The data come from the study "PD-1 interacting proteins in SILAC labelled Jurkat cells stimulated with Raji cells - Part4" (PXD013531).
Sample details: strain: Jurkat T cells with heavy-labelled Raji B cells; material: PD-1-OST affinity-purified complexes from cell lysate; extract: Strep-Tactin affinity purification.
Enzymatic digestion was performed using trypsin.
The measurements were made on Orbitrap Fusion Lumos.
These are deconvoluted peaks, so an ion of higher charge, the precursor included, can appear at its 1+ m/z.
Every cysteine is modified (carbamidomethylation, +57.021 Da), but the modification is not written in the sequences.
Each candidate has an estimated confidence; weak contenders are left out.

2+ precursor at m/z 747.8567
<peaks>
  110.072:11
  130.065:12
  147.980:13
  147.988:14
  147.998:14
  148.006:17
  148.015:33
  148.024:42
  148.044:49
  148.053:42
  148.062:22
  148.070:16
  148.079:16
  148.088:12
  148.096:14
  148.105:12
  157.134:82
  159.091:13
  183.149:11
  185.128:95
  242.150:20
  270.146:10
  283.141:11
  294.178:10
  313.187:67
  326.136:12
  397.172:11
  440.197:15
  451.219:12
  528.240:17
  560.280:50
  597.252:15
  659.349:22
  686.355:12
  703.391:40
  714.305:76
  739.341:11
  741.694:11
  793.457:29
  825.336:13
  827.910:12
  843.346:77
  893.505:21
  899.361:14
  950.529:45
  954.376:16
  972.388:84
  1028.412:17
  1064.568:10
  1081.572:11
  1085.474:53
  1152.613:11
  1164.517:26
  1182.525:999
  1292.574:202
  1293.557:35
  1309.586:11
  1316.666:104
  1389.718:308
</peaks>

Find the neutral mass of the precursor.
Evaluating 2 × (m/z − 1.00728) gives 1493.699 Da.

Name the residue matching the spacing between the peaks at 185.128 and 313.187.
The peaks are 128.059 apart, matching glutamine (Q) with residue mass 128.059.

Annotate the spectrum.
1182.525 y10, 1292.574 y11-18, 185.128 b2, 972.388 y8, 157.134 a2, 843.346 y7, 714.305 y6, 313.187 b3, 1085.474 y9, 1293.557 y11-17, 1164.517 y10-18, 242.150 int LQ, 528.240 y4, 954.376 y8-18, 825.336 y7-18, 739.341 precursor-17^2

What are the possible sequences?
ALQPLEEGEDEEK[Label:13C(6)15N(2)]
Conf.: 99%

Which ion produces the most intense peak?
That peak, m/z 1182.525, is y10: the last 10 residues (PLEEGEDEEK), charge 1+.

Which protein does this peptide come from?
Major vault protein (MVP, Q14764), residues 336 to 348.

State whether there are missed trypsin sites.
No site was missed.

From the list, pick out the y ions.
y4, y6, y7, y8, y9 and y10.